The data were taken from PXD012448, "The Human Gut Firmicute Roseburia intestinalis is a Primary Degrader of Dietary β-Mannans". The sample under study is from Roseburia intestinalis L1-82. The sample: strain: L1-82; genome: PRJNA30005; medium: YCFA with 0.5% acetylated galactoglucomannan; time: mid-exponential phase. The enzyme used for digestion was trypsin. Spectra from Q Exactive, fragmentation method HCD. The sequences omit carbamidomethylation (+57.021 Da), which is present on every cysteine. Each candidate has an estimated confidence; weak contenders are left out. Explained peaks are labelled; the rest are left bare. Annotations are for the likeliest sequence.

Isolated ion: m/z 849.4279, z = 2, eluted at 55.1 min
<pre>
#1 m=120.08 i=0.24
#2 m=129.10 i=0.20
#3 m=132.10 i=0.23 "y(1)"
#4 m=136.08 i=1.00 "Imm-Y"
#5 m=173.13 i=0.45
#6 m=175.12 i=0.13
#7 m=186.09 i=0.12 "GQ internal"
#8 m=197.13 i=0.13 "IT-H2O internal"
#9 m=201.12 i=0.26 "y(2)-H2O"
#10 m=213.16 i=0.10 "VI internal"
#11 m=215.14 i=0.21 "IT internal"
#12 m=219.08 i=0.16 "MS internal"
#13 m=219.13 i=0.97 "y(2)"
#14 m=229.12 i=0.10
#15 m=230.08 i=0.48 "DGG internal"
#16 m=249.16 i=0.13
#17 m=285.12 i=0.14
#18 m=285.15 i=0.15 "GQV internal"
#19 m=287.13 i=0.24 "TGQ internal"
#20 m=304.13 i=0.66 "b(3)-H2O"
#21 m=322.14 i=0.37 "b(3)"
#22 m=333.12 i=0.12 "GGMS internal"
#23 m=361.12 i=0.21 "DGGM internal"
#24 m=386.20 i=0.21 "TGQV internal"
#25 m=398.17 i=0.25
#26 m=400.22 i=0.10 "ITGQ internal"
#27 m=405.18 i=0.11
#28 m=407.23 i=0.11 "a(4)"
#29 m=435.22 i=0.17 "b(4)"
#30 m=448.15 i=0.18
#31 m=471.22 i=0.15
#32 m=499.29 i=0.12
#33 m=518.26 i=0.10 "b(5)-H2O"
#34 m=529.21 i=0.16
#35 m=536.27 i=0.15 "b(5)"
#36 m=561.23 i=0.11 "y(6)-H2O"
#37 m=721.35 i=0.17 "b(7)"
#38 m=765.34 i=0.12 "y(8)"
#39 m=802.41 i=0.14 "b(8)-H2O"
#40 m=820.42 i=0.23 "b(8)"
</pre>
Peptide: ASYITGQVISVDGGMSI - 0.99
PTMs: none
Molecular formula: C73H120N18O26S
Backbone bonds with an ion: 8 of 16
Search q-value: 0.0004
Species: Roseburia intestinalis
Neutral mass: 1696.841 Da
Order not shown by the fragments: A1-Y3, G6-Q7, S10-M15